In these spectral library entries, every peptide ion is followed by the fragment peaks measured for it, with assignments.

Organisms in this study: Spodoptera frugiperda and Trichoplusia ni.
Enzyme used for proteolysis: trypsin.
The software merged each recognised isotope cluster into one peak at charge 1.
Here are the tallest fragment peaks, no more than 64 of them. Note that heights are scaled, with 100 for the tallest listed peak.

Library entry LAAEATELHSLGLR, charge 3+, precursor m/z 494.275
120.081 4
121.990 2
129.102 5
130.086 4
131.118 3
136.075 7
140.915 3
143.081 3 int AA
143.118 4
147.113 3
150.768 3
157.134 38 a2
161.962 3
167.117 3 b2-H2O
173.093 6 int AT
175.119 13 y1
185.129 36 b2
195.115 3
199.107 4
201.087 19 int AE
217.134 20
231.097 4 int TE
256.165 4 b3
272.125 13 int AAE
296.196 4
302.134 3 int EAT
341.701 6 y6++
345.226 12 y3
355.161 4
431.211 36
437.728 8
439.010 4
446.729 62
458.307 7 y4
477.244 13
485.748 4
504.283 5 y9-H2O++
539.805 5 y10-H2O++
545.343 29 y5
576.315 5
640.348 4 y12-NH3++
648.330 25
648.856 30 y12++
649.348 22
667.298 7
682.400 63 y6
684.377 7 y13++
764.364 27
795.380 34
796.496 5
874.429 10
892.452 100
906.496 4
924.531 28 y8
1025.566 35 y9
1079.651 4
1096.616 26 y10
1096.627 19
1207.648 19 y11-H2O
1225.654 15 y11
1368.736 23
Estimated probability: 99%

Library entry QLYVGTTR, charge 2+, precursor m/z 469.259
120.081 12
129.066 2
129.102 5
130.086 4
131.081 13
136.076 52 imm. Y
147.112 5
147.389 3
158.093 3 y1-NH3
159.077 12
169.133 2
175.119 18 y1
178.235 7
196.145 22
197.128 15
207.113 21
210.089 3
214.155 20 a2
224.139 14 b2-H2O
225.400 3
228.098 16
229.641 13
235.107 6
235.145 21
242.151 5 b2
244.167 3
245.126 3
263.142 8
276.167 25 y2
304.128 3
315.203 3
322.139 4
340.162 4
361.220 3
377.218 3 y3
388.187 4 b3-NH3
416.225 3 y4-H2O
434.236 79 y4
438.429 3
448.216 4
451.250 4
458.272 66
533.303 44 y5
545.306 79
561.302 3 b5
675.344 18
692.375 40
696.367 100 y6
761.395 30
779.406 67
809.450 10 y7
919.499 56
Estimated probability: 99%

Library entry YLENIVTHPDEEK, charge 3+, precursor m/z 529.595
129.102 6 y1-H2O
130.065 13
130.087 4 y1-NH3
136.076 89 imm. Y
147.113 10 y1
156.081 4
159.092 17
169.134 5
170.061 4
200.140 9 int NI-CO
215.139 4 int LE-CO
226.083 7 int EN-H2O
228.113 6
228.135 6 int NI
243.134 6 int LE
244.093 24 int EN
246.124 10
249.160 79 a2
257.092 20
258.145 8 y2-H2O
274.119 13
276.156 12 y2
277.155 21 b2
311.172 6
325.187 5
339.165 8 int LEN-H2O
357.177 24 int LEN
387.187 4 y3-H2O
393.722 62
405.197 8 y3
437.237 4
456.247 4 int ENIV
462.255 9
470.258 4 int LENI
493.279 4
507.767 4
512.759 5
520.230 5
521.763 5
573.288 4
590.316 18
617.279 67 y5
640.331 5
676.342 7
689.385 13
694.351 4
736.327 6 y6-H2O
754.337 32 y6
786.437 100
855.385 70 y7
873.469 26
906.430 5
954.455 78 y8
964.442 4
1017.463 5
1035.474 7
1067.538 26
1077.538 6
1164.522 7
1181.581 30 y10
1192.552 8
1292.612 47 y11-H2O
1310.624 54 y11
1423.709 26 y12
Estimated probability: 99%

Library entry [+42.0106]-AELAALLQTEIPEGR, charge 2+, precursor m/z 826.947
127.509 7
139.149 6
153.738 7
157.305 8
174.972 7
202.683 8
232.141 11 y2
243.097 13 b2
260.436 8
262.944 7
356.181 32 b3
427.220 100 b4
458.235 89 y4
486.442 8
498.257 78 b5
611.340 36 b6
700.358 9 y6
705.918 8
801.409 31 y7
855.375 8
911.466 12 y8-H2O
929.465 45 y8
1042.557 33 y9
1155.630 16 y10
1226.668 36 y11
1560.677 10
Estimated probability: 99%

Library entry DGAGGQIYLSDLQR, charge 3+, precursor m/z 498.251
120.081 13
122.172 4
122.731 4
127.050 8
129.103 9
136.076 75 imm. Y
147.114 5
147.423 7
157.134 7
172.072 32
173.055 9 b2
175.119 29 y1
181.097 7
243.109 7 int GGQ
244.093 11 b3
249.161 6
256.127 6
274.142 9
286.738 6
416.264 22 y3
423.239 10
486.195 32 b6
522.304 32
531.294 24 y4
558.103 6
599.279 20 b7
618.322 100 y5
669.371 23
726.397 73
731.404 92 y6
782.460 8
825.465 10
840.430 7
894.475 54 y7
1139.759 7
1341.959 7
Estimated probability: 99%